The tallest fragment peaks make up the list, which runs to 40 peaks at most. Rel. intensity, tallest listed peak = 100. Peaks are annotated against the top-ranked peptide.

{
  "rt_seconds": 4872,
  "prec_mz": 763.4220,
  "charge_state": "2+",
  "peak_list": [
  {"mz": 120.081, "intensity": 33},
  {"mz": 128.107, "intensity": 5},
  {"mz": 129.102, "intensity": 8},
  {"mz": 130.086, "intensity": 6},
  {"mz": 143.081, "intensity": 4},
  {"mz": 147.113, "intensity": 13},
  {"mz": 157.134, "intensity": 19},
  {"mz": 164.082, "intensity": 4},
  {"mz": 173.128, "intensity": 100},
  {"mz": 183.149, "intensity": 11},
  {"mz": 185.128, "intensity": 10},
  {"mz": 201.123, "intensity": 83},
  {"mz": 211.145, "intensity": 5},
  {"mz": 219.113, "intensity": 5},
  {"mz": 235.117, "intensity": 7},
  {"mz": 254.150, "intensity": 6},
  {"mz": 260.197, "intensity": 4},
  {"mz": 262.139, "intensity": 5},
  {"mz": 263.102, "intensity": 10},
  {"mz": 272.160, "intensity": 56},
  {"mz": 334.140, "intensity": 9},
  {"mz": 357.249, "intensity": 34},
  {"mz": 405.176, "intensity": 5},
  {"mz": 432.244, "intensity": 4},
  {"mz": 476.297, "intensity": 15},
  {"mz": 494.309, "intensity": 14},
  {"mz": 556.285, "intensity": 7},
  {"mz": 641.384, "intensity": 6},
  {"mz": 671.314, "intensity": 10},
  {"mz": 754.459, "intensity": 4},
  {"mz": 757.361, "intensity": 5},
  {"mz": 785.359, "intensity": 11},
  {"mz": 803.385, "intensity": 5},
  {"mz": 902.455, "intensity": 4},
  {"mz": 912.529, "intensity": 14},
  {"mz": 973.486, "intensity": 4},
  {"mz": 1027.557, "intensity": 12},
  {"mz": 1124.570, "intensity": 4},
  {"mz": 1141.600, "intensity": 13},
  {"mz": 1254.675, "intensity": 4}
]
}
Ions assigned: 147.113 is y1, 260.197 is y2, 357.249 is y3, 494.309 is y4, 754.459 is y6, 912.529 is y8, 1027.557 is y9, 1141.600 is y10, 1254.675 is y11, 201.123 is b2, 272.160 is b3, 129.102 is y1-H2O, 130.086 is y1-NH3, 476.297 is y4-H2O, 1124.570 is y10-NH3, 254.150 is b3-H2O, 173.128 is a2, 157.134 is int(AL-CO), 183.149 is int(PI-CO), 185.128 is int(AL), 211.145 is int(PI), 235.117 is int(HP), 120.081 is imm F
Peptide matches:
#1 TVALNN[+0.9840]GTLFHPIK, 99%
Modified residues: deamidation on N6 | Theoretical neutral mass: 1524.8300 Da | Bonds covered: 10 of 13 | Protein: Small ribosomal subunit protein uS5 (rpsE, B4F1K1) | Residues: 73-86 | Organism: Proteus mirabilis | Order taken from the database: T1-V2, G7-T8, L9-F10

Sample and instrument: Species listed for the study: Candida albicans and Proteus mirabilis HI4320. Recorded for this sample: strain: HI4320; medium: KBM cell culture medium; treatment: none (unconditioned medium); time: 5 h. Digestion: trypsin. Tandem mass spectra were obtained on Q Exactive HF.